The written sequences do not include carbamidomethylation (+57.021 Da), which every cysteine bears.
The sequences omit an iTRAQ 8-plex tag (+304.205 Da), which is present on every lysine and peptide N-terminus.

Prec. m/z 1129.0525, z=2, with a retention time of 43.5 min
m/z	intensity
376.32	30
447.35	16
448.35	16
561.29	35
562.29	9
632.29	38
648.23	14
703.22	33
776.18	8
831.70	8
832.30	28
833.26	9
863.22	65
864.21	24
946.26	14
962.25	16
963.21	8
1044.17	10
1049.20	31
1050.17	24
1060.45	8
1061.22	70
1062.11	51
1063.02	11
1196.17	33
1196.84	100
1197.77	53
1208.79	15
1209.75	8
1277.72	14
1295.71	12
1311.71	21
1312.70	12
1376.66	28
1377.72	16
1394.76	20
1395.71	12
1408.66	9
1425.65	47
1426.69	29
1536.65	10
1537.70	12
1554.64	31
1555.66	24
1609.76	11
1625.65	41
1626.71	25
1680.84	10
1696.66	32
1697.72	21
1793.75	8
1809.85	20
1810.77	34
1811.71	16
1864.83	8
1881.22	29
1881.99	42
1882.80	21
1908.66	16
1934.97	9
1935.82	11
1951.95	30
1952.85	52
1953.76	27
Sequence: AANAAENDFSVSQAEVSSR (secure)
Modifications: only the fixed ones | Calculated mass: 2256.0925 Da | Mass error: -0.9 ppm | Share of listed intensity explained: 81% | Bonds covered: 16 of 18
Labelled peaks: 376.32 b(1) | 447.35 b(2) | 448.35 y(4) | 561.29 b(3) | 562.29 b(3) isotope | 632.29 b(4) | 648.23 y(6) | 703.22 b(5) | 776.18 y(7) | 832.30 b(6) | 833.26 b(6) isotope | 863.22 y(8) | 864.21 y(8) isotope | 946.26 b(7) | 962.25 y(9) | 963.21 y(9) isotope | 1049.20 y(10) | 1050.17 y(10) isotope | 1061.22 b(8) | 1062.11 b(8) isotope | 1196.84 y(11) | 1197.77 y(11) isotope | 1295.71 b(10) | 1311.71 y(12) | 1312.70 y(12) isotope | 1376.66 b(11)-18 | 1377.72 b(11)-18 isotope | 1394.76 b(11) | 1395.71 b(11) isotope | 1425.65 y(13) | 1426.69 y(13) isotope | 1536.65 y(14)-18 | 1554.64 y(14) | 1555.66 y(14) isotope | 1609.76 b(13) | 1625.65 y(15) | 1626.71 y(15) isotope | 1680.84 b(14) | 1696.66 y(16) | 1697.72 y(16) isotope | 1793.75 y(17)-17 | 1809.85 b(15) | 1810.77 y(17) | 1811.71 y(17) isotope | 1864.83 y(18)-17 | 1881.99 y(18) | 1882.80 y(18) isotope | 1908.66 b(16)

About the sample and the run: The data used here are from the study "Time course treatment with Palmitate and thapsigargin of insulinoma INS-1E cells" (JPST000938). Organism of origin: Rattus rattus. Conditions of this sample: material: INS-1E insulinoma cells; strain: INS-1E. The peptides result from digestion with trypsin. The fragmentation method was CID, and the measurements were made on LTQ Orbitrap Velos. Expect fragment mass errors of up to 0.5 m/z.